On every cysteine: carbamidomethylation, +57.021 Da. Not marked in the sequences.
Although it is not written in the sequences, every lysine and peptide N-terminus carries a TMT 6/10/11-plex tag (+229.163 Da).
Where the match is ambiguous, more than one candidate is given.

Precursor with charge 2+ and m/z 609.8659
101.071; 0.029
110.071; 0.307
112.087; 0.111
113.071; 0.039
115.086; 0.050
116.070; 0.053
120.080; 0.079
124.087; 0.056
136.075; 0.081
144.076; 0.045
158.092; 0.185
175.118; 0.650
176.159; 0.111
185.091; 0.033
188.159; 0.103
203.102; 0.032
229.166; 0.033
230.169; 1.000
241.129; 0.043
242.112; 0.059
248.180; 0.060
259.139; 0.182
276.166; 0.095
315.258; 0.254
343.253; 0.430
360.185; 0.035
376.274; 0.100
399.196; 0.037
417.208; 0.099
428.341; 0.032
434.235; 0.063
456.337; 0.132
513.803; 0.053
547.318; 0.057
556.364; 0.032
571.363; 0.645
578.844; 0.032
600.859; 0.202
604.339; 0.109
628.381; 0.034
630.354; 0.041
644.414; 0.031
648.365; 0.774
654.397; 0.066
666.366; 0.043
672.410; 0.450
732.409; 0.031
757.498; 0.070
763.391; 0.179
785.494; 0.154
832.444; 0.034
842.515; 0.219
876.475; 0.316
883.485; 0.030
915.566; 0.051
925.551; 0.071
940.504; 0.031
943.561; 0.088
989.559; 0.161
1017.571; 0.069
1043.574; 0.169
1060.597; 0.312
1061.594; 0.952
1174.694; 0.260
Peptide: LLDTIGTTR (0.99)
PTMs: only the fixed ones; Formula: C50[13C]4H96N13[15N]O17; Theoretical neutral mass: 1217.7182 Da; Intensity explained: 65%; Bond coverage: 8 of 8; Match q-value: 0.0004; Organism: Nematostella vectensis; Precursor neutral mass: 1217.717 Da; Stretches of unproven order: none
Peak annotations: 112.087 (imm(R-NH3)), 158.092 (y1-NH3), 175.118 (y1), 185.091 (internal TT-H2O), 203.102 (internal TT), 230.169 (intact tag), 259.139 (y2-NH3), 276.166 (y2), 315.258 (a1), 343.253 (b1), 360.185 (y3-NH3), 417.208 (y4-NH3), 428.341 (a2), 434.235 (y4), 456.337 (b2), 547.318 (y5), 571.363 (b3), 600.859 (prec-H2O 2+), 630.354 (y6-H2O), 644.414 (a4), 648.365 (y6), 654.397 (b4-H2O), 672.410 (b4), 757.498 (a5), 763.391 (y7), 785.494 (b5), 842.515 (b6), 876.475 (y8), 915.566 (a7), 925.551 (b7-H2O), 943.561 (b7)

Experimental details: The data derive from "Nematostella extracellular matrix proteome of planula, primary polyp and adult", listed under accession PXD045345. Taxonomy: Nematostella vectensis. The sample: material: decellularized mesoglea (extracellular matrix). The sample was digested using trypsin. Measurements were performed with Q Exactive as the instrument.